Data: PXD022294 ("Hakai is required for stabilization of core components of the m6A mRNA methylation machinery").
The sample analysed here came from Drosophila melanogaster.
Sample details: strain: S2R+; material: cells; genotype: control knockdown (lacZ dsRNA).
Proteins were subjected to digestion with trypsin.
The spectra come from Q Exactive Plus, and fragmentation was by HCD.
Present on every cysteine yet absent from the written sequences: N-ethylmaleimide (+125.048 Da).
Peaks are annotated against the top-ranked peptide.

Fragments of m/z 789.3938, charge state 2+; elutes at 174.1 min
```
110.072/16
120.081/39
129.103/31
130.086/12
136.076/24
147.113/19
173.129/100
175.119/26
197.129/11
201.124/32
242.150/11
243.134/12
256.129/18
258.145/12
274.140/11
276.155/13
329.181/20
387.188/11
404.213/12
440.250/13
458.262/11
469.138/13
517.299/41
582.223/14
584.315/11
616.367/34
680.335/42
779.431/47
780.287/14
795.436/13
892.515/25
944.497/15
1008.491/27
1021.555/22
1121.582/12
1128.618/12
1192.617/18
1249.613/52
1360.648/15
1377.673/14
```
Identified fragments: 147.11 y1; 276.16 y2; 404.21 y3; 517.30 y4; 616.37 y5; 779.43 y6; 892.52 y7; 1021.56 y8; 1249.61 y9; 1377.67 y10; 201.12 b2; 329.18 b3; 129.10 y1-H2O; 130.09 y1-NH3; 258.15 y2-H2O; 387.19 y3-NH3; 1360.65 y10-NH3; 680.34 y10-H2O++; 173.13 a2; 242.15 internal-LQ; 243.13 internal-EL; 136.08 imm. Y
Assignment: SLQCELYVLQEK - confident, 99%
Chemical formula: C70H112N16O23S
Monoisotopic mass: 1576.7807 Da
Precursor error: -4.8 ppm
Source protein: Golgin-245 (Golgin245, Q9W1R3)
Organism: Drosophila melanogaster
Precursor neutral mass: 1576.773 Da
Another precursor seems to contribute: TATIAIANTWLTM[Oxidation]R, charge 2, m/z 789.92; its peaks: 175.12 y1; 274.14 b3; 458.26 b5; 1008.49 y8; 1121.58 y9; 1192.62 y10